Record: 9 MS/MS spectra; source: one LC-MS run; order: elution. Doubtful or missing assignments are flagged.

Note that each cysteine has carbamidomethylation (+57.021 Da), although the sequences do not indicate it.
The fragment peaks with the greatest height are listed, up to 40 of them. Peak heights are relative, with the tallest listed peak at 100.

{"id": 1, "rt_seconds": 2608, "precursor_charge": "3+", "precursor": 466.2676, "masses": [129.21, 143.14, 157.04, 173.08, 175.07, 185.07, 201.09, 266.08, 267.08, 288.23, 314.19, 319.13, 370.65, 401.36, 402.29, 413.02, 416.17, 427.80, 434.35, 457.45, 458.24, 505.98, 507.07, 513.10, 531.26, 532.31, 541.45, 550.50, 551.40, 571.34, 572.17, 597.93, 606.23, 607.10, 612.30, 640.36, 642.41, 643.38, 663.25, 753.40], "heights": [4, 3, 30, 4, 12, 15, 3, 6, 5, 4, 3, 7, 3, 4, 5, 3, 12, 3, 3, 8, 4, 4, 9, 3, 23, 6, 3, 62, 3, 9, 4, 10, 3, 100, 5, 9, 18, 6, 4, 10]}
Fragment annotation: 175.07 [y1 +R], 173.08 [y3 2+ +VA], 416.17 [y4 +A], 642.41 [y6 +PE], 457.45 [y8 2+ +RD], 507.07 [y9 2+ +V], 550.50 [y10 2+ +S], 607.10 [y11 2+ +L], 663.25 [y12 2+ +L], 185.07 [b2 +AL], 640.36 [b6], 597.93 [y11-H2O 2+], 157.04 [a2 or y1-H2O], 643.38 [y6 iso1]
Sequence: ALLSVRDPEAVAR, probability 0.99
Formula: C60H105N19O19 | Precursor error: -1.7 ppm | Neutral mass: 1395.781 Da

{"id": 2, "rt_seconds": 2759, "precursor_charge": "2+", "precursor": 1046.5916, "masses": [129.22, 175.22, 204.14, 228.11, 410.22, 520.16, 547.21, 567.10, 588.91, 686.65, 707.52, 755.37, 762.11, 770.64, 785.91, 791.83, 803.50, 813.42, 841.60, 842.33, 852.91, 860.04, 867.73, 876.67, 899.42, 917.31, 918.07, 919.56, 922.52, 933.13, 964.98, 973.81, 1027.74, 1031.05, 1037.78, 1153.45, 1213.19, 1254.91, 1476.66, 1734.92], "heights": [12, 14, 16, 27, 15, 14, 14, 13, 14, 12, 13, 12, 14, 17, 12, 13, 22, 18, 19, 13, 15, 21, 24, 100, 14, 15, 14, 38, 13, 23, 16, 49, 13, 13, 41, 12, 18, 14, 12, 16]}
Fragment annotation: 1254.91 [y11], 876.67 [y16 2+], 933.13 [y17 2+ +L], 228.11 [b2 +LN], 1476.66 [b14], 852.91 [b16 2+ +LD], 917.31 [b17 2+ +K], 973.81 [b18 2+ +L], 129.22 [y1-H2O], 813.42 [y7-H2O], 1734.92 [y16-NH3], 867.73 [y16-H2O 2+], 410.22 [a4], 1037.78 [p-H2O 2+]
Sequence: LNLPTALDSAHQSKLDKLK, probability 0.90
Formula: C92H158N26O29 | Precursor error: -0.1 ppm | Protein match: DUF305 domain-containing protein (BK022_13360, A0A1S1P4R1) | Neutral mass: 2091.169 Da

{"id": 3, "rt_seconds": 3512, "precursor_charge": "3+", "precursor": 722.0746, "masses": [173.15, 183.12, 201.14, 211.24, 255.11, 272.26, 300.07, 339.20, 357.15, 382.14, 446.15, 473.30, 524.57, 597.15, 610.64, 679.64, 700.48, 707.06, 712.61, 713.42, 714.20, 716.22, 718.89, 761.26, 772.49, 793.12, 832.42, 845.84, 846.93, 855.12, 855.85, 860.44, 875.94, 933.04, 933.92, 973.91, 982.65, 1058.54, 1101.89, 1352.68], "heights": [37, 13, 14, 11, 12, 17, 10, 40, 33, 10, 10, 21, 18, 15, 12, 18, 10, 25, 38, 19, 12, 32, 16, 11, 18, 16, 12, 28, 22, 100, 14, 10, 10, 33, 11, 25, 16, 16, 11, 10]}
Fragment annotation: 473.30 [y4], 855.12 [y17 2+], 933.04 [y19 2+ +GV], 982.65 [y20 2+ +V], 201.14 [b2 +SL], 300.07 [b3 +V], 357.15 [b4 +G], 1352.68 [y14-H2O], 183.12 [b2-H2O], 339.20 [b4-H2O], 173.15 [a2], 272.26 [a3], 716.22 [p-H2O 3+]
Sequence: SLVGVPLKGPDQAGTATVGQIR, probability 0.90
Formula: C94H162N28O30 | Precursor error: +0.4 ppm | Neutral mass: 2163.202 Da

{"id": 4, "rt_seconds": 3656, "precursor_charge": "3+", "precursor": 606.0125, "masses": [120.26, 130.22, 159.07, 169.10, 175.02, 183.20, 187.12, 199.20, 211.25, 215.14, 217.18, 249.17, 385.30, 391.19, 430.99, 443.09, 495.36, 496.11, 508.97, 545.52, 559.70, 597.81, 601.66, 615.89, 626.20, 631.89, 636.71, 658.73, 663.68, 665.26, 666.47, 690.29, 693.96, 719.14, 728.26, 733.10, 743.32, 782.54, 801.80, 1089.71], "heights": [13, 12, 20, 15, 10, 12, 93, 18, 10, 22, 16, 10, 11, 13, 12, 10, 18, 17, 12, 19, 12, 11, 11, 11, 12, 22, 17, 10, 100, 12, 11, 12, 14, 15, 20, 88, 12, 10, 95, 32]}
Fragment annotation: 663.68 [y13 2+], 728.26 [y14 2+ +E], 801.80 [y15 2+ +F], 215.14 [b2 +TI], 719.14 [y14-H2O 2+], 187.12 [a2], 120.26 [immonium F]
Sequence: TIFEPIAAGLKEVGKDK, probability 0.60; or other, probability 0.40
Neutral mass: 1815.016 Da

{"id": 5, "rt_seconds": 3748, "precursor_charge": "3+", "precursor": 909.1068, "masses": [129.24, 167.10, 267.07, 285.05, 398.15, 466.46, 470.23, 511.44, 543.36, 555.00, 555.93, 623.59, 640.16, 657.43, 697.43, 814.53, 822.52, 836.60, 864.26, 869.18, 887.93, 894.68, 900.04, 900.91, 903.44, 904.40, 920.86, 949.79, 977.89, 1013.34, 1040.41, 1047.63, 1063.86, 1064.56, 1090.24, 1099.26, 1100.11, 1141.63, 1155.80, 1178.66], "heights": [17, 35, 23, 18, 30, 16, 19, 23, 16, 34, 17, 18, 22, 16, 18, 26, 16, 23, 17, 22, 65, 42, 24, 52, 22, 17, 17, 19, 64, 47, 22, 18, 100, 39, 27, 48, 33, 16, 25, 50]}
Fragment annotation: 167.10 [y3 2+ +DAK], 470.23 [y4 +H], 697.43 [y13 2+], 814.53 [y15 2+ +FS], 543.36 [y15 3+], 864.26 [y16 2+ +V], 920.86 [y17 2+ +L], 977.89 [y19 2+ +GG], 1013.34 [y20 2+ +A], 1063.86 [y21 2+ +T], 1099.26 [y22 2+ +A], 1155.80 [y23 2+ +L], 623.59 [b14 2+], 1090.24 [y22-H2O 2+], 398.15 [b5-H2O], 903.44 [p-H2O 3+]
Sequence: LSGGTLATAGGLVFSGEEDGHLDAHDAK, probability 0.90
Formula: C116H181N33O43 | Precursor error: -0.2 ppm | Neutral mass: 2724.299 Da

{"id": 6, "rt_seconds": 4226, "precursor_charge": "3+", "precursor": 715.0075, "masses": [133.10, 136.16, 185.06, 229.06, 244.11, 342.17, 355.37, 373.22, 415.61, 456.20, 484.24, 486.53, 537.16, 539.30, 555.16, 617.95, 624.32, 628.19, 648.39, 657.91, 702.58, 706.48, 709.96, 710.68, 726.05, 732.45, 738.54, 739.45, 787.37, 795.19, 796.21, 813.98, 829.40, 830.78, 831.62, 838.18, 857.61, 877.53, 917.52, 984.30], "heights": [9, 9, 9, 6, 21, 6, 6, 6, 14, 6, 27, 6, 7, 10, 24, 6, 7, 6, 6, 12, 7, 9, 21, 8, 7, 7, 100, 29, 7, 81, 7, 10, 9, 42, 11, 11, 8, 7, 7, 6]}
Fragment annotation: 857.61 [y7], 709.96 [y12 2+], 738.54 [y13 2+ +G], 795.19 [y14 2+ +L], 830.78 [y15 2+ +A], 484.24 [b4], 555.16 [b5 +A], 537.16 [b5-H2O], 136.16 [immonium Y]
Sequence: (pyro)-QEDQALGPYADDLRDQGIR, probability 0.90
Formula: C90H139N27O34 | Precursor error: +1.4 ppm | Neutral mass: 2142.001 Da

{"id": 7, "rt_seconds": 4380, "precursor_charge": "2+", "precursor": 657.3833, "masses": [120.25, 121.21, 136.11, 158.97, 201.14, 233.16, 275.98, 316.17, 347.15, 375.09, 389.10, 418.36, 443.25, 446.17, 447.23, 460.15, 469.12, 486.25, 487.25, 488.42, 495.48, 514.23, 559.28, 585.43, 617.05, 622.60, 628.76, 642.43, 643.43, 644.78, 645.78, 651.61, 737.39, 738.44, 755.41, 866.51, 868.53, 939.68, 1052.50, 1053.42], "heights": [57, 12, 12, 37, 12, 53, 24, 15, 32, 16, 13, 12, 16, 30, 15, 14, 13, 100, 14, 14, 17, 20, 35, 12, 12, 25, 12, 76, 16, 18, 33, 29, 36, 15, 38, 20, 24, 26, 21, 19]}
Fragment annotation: 389.10 [y4], 486.25 [y5 +P], 585.43 [y6 +V], 642.43 [y7 +G], 755.41 [y8 +I], 868.53 [y9 +L], 939.68 [y10 +A], 275.98 [b3 +AGF], 375.09 [b4 +V], 446.17 [b5 +A], 559.28 [b6 +L], 469.12 [y5-NH3], 347.15 [a4], 120.25 [immonium F], 487.25 [y5 iso1], 643.43 [y7 iso1]
Sequence: AGFVALIGVPNAGK, probability 0.99
Formula: C61H100N16O16 | Precursor error: +1.3 ppm | Protein match: GTPase Era (era, A0A1P8QUH7) | Neutral mass: 1312.752 Da

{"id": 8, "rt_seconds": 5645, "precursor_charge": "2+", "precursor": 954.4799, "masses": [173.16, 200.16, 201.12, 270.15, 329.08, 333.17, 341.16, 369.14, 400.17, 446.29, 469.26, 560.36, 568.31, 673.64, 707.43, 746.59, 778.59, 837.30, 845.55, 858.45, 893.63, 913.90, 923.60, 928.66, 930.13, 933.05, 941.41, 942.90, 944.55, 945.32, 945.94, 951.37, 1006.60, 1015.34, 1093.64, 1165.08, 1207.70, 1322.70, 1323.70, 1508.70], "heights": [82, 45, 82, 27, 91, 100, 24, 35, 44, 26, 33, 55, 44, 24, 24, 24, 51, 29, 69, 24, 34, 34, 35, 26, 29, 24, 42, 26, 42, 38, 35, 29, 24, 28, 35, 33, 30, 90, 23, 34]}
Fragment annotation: 333.17 [y2 +WK], 446.29 [y3 +L], 560.36 [y4 +N], 707.43 [y5 +F], 778.59 [y6 +A], 893.63 [y7 +D], 1006.60 [y8 +L], 1093.64 [y9 +S], 1207.70 [y10 +N], 1322.70 [y11 +D], 1508.70 [y13 +SV], 201.12 [b2 +SL], 329.08 [b3 +Q], 400.17 [b4 +A], 1015.34 [b10], 469.26 [b5-H2O], 568.31 [b6-H2O], 173.16 [a2], 945.94 [p-H2O 2+], 1323.70 [y11 iso1]
Sequence: SLQASVDNSLDAFNLWK, probability 0.99
Formula: C85H130N22O28 | Precursor error: +1.4 ppm | Protein match: Nucleoside deaminase (KEC54_13805, A0AAX3WQL6) | Neutral mass: 1906.945 Da

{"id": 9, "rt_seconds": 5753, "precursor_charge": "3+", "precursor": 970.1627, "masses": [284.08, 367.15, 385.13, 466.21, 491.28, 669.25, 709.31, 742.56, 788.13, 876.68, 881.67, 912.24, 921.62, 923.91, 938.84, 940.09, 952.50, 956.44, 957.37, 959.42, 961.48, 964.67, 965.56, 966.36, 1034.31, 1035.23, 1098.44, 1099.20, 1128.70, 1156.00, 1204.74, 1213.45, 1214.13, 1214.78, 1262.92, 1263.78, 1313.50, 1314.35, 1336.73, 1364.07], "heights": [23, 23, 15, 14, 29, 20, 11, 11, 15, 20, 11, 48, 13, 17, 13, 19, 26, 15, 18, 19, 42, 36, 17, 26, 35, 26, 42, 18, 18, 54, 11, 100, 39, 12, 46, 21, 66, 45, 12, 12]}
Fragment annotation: 876.68 [y16 2+], 1034.31 [y19 2+ +MIA], 1098.44 [y21 2+ +GA], 1156.00 [y22 2+ +D], 1213.45 [y23 2+ +D], 1262.92 [y24 2+ +V], 1313.50 [y25 2+ +T], 284.08 [b3 +SPV], 385.13 [b4 +T], 1214.78 [y11-H2O], 367.15 [b4-H2O], 466.21 [b5-H2O], 912.24 [y17 2+ or b18 2+]
Sequence: SPVTVDDGAMIATSFPSFRPTMLALGAR, probability 0.90
Formula: C128H206N34O39S2 | Precursor error: +1.4 ppm | Protein match: 3-phosphoshikimate 1-carboxyvinyltransferase (aroA, B7KZL6) | Neutral mass: 2907.466 Da

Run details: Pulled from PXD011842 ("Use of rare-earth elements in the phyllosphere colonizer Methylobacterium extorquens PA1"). Source species: Methylorubrum extorquens PA1. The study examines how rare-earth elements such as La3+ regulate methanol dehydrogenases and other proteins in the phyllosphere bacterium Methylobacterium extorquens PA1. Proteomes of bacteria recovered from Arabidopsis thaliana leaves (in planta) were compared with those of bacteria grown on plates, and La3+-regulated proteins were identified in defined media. Experimental condition: strain: PA1; material: bacterial cells; setting: in planta (Arabidopsis thaliana phyllosphere). The peptides result from digestion with trypsin. Peptides were fragmented with HCD and the spectra were recorded on Orbitrap Fusion. Fragment masses are of low resolution, good to about 0.5 m/z.